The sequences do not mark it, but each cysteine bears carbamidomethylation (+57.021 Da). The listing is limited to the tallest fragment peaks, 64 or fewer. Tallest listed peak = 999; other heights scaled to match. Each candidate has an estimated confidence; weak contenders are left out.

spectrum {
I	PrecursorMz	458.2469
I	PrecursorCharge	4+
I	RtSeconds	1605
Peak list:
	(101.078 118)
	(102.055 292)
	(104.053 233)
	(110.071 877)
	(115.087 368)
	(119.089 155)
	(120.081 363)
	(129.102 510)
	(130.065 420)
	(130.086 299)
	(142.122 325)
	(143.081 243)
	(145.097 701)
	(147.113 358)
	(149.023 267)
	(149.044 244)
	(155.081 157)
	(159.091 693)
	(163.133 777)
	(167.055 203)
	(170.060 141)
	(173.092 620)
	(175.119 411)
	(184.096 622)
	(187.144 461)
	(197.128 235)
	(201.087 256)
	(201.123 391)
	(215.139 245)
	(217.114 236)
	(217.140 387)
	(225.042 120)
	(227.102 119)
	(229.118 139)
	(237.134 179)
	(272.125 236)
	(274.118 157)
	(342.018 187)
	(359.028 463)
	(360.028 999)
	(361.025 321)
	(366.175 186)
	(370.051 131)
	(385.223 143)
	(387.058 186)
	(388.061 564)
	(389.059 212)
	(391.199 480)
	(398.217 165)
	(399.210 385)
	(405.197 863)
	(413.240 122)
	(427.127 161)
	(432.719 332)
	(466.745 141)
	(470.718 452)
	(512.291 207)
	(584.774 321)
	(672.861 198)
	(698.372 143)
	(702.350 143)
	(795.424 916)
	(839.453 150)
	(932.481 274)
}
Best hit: ITAAEALK[Succinyl]HPWISHR 0.99
Modifications: succinylation on K8 | Formula: C83H128N24O23 | Calculated mass: 1828.9584 Da | Matched intensity: 28% | Cleavages seen: 8 of 14 | Source protein: Calcium/calmodulin-dependent protein kinase type II subunit alpha (Camk2a, P11798) | Neutral mass: 1828.958 Da | Order not shown by the fragments: I1-T2, A3-E5, A6-K8, S13-H14
Ions assigned: 175.119 y1 +R; 399.210 y3 +SH; 512.291 y4 +I; 698.372 y5 +W; 795.424 y6 +P; 398.217 y6^2+; 932.481 y7 +H; 466.745 y7^2+; 672.861 y10^2+ +ALK[Succinyl]; 215.139 b2 +IT; 197.128 b2-H2O; 187.144 a2; 272.125 int AAE; 413.240 int ALK[Succinyl]; 102.055 imm. E; 110.071 imm. H; 159.091 imm. W

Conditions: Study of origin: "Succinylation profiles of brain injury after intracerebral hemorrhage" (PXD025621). Species sampled: Mus musculus. Sample conditions: strain: C57BL/6; material: brain tissue; treatment: sham (saline injection); time: 3 days after surgery; extract: succinyllysine-enriched peptides. The proteins were cleaved with trypsin. Spectra were recorded on Q Exactive HF using HCD fragmentation.